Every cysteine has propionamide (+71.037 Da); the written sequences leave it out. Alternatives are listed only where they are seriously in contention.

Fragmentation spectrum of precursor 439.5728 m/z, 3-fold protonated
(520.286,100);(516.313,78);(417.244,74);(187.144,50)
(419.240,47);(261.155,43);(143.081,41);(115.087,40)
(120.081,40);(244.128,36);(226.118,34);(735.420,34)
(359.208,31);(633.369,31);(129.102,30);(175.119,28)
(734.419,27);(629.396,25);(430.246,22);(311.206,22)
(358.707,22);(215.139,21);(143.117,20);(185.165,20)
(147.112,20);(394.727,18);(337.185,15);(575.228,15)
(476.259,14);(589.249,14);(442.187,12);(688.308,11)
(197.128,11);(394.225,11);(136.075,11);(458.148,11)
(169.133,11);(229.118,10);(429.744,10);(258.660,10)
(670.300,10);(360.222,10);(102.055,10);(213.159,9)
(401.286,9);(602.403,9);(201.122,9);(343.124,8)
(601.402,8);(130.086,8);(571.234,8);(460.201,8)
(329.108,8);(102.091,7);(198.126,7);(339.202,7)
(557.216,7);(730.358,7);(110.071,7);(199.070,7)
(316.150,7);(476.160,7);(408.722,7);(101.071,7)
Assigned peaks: 147.11 -> y1 +K, 261.16 -> y2 +N, 360.22 -> y3 +V, 417.24 -> y4 +G, 516.31 -> y5 +V, 258.66 -> y5++, 629.40 -> y6 +I, 229.12 -> b2 +ID, 316.15 -> b3 +S, 460.20 -> b5 +GS, 589.25 -> b6 +E, 688.31 -> b7 +V, 129.10 -> y1-H2O, 130.09 -> y1-NH3, 244.13 -> y2-NH3, 571.23 -> b6-H2O, 670.30 -> b7-H2O, 201.12 -> a2, 102.06 -> E immonium
First choice: IDSGSEVIVGVNK (very strong, 99%)
Theoretical neutral mass: 1315.6983 Da; Explained intensity: 32%; Protein match: Methylmalonyl-CoA mutase, mitochondrial (MMUT, Q9GK13); Neutral mass: 1315.697 Da; Order not shown by the fragments: I1-D2, G4-S5

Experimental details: The sample derives from Bos taurus. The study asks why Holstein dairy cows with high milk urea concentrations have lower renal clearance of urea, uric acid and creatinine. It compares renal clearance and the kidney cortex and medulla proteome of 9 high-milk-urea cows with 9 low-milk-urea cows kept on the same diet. The sample: strain: German Holstein; material: kidney cortex and medulla; medium: total mixed ration, 15% crude protein. Proteins were cut into peptides with trypsin. The instrument in this experiment was Q Exactive HF.